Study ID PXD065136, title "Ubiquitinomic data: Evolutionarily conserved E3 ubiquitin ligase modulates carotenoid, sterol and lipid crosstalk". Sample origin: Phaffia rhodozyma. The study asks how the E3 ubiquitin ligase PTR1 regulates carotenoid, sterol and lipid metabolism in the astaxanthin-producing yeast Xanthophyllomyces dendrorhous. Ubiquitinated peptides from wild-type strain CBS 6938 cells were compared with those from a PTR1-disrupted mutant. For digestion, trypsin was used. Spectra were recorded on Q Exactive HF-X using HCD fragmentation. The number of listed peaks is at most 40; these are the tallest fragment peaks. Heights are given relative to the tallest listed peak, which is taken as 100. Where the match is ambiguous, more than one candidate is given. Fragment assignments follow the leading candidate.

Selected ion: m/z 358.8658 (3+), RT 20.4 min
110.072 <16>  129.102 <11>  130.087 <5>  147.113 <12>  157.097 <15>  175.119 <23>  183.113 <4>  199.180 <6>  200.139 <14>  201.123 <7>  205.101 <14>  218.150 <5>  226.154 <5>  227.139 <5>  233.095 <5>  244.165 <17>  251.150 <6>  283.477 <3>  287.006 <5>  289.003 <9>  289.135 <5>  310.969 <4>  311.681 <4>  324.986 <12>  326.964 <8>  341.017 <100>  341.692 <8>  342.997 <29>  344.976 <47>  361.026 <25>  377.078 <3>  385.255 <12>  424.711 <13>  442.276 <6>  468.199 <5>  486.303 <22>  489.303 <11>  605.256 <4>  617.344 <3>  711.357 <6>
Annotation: 147.11 = y1, 244.17 = y2, 711.36 = y6, 424.71 = y7++, 283.48 = y7+++, 129.10 = y1-H2O, 130.09 = y1-NH3, 226.15 = y2-H2O, 227.14 = y2-NH3, 199.18 = a2, 110.07 = imm(H)
What it could be:
#1 ILHGSWHPK 0.99
Modified residues: none
Formula: C51H75N15O11
Precursor error: -1.4 ppm
Matched intensity: 19%
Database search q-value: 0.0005
Protein: Protein phosphatase PP2A regulatory subunit B (A0A0F7SIR7)
Location: 426-434
Taxon: Phaffia rhodozyma
Precursor neutral mass: 1073.576 Da